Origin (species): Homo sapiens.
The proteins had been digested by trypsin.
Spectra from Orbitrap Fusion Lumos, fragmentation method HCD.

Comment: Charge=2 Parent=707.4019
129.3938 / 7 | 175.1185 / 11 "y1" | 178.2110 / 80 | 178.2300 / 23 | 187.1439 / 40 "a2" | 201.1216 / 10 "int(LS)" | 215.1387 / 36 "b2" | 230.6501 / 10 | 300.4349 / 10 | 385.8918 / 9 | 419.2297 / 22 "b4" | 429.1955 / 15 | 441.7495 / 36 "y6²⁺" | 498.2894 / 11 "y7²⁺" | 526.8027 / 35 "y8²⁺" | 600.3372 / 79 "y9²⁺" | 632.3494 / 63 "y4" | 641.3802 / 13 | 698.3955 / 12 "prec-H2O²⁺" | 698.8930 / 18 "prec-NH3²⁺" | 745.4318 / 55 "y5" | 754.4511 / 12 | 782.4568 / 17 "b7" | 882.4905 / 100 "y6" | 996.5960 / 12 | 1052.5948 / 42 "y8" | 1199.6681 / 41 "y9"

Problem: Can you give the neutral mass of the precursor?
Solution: Mass (neutral) 1412.789 Da, computed as (m/z − 1.00728) × 2.

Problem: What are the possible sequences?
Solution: TLFGLHLSQK[GG]R
Estimated confidence: almost certain

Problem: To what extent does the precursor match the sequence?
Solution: Theory gives m/z 707.4017; the error is then +0.3 ppm.

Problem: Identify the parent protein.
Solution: Bifunctional purine biosynthesis protein ATIC (ATIC, P31939), residues 380 to 390.